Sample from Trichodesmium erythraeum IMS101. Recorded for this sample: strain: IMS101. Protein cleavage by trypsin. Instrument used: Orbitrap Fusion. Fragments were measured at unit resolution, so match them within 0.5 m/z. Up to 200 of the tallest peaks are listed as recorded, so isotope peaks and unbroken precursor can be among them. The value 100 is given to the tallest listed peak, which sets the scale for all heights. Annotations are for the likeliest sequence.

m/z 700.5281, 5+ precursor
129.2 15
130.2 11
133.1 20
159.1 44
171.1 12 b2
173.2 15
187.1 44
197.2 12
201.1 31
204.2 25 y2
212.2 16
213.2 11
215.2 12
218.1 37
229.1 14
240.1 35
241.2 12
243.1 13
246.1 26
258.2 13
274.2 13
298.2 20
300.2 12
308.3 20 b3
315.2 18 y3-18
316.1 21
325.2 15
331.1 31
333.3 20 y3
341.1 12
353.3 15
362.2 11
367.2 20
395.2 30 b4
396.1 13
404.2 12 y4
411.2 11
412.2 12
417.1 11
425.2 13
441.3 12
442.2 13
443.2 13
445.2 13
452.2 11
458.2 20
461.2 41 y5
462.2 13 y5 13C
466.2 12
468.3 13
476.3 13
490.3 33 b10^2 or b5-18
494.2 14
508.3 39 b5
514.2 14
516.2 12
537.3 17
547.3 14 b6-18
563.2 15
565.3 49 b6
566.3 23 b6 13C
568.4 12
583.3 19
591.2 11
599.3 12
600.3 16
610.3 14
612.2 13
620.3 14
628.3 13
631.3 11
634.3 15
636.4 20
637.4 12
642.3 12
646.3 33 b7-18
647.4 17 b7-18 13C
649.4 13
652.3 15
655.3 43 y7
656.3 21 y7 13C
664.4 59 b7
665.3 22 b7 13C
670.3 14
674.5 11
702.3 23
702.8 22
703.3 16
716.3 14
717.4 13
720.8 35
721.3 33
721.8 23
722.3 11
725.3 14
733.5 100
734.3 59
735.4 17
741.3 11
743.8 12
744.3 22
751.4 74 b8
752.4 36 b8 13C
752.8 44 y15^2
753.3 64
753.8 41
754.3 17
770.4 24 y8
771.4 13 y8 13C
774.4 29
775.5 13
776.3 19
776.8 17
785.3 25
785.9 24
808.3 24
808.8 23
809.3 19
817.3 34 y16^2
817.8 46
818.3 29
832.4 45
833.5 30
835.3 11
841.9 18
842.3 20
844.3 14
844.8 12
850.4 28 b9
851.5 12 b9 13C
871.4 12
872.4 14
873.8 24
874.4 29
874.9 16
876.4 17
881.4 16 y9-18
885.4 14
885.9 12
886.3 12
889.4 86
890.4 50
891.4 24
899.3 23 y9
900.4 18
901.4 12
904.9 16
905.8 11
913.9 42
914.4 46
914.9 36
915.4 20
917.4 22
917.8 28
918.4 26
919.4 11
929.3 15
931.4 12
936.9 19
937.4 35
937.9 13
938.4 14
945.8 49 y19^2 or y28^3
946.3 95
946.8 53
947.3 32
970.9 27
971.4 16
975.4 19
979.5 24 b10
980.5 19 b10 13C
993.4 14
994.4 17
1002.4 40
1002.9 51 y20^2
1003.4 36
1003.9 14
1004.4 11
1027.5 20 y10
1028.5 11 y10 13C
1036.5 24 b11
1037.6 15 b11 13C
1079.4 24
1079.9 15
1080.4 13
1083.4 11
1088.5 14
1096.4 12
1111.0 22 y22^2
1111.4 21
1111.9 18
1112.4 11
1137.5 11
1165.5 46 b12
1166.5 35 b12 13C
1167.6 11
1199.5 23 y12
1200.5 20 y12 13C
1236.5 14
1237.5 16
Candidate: VAHSIGVSVEGELGC(+57.02)LGSLETGM(+15.99)GDKEDGHGAEGK - 99%
PTMs: carbamidomethylation on C15 and oxidation on M23
Mass error: +0.1 ppm
Matched intensity: 27%
From protein: Fructose-1,6-bisphosphate aldolase (Tery_4099, Q10XB7)
Position in protein: 131-165
Species: Trichodesmium erythraeum
Measured neutral mass: 3497.604 Da